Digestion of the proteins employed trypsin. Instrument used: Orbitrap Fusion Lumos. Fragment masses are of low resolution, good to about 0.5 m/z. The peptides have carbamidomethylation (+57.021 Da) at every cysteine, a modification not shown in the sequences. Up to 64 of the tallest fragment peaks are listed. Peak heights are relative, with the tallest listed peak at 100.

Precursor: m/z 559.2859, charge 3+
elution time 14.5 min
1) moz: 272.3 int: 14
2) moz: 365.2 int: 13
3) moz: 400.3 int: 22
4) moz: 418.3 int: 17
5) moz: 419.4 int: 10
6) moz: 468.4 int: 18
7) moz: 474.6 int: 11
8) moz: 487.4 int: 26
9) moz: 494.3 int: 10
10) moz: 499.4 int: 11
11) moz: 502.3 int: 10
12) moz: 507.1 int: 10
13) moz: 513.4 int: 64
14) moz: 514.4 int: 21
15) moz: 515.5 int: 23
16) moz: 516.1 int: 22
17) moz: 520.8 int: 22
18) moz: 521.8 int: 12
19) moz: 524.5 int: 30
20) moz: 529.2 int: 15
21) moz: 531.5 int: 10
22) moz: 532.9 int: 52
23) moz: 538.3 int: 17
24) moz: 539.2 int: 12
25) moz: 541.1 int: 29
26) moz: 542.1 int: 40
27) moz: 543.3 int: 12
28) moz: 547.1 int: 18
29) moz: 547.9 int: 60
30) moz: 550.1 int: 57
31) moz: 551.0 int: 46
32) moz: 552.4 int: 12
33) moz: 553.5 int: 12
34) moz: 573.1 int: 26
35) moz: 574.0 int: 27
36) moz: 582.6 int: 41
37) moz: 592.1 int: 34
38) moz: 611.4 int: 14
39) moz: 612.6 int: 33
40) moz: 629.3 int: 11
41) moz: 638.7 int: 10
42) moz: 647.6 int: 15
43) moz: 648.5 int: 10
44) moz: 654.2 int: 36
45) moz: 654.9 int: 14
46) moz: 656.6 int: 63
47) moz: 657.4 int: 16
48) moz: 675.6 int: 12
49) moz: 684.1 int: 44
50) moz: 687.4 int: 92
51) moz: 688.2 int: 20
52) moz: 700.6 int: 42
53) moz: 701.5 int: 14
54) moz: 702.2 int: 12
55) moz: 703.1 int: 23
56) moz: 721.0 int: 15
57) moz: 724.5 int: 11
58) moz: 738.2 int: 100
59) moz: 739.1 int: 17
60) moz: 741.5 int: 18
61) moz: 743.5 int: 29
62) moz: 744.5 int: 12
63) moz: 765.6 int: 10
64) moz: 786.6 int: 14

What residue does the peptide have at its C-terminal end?
Arginine, symbol R.

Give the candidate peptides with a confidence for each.
NSYEGQKQEVIQPR
Probability: 99%

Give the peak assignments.
272.3: y2 | 400.3: y3 | 513.4: y4 | 612.6: y5 | 741.5: y6 | 499.4: y8 2+ | 592.1: y10 2+ | 656.6: y11 2+ | 738.2: y12 2+ | 365.2: b3 | 494.3: b4 | 468.4: b8 2+ | 532.9: b9 2+ | 582.6: b10 2+ | 703.1: b12 2+ | 514.4: y4 isotope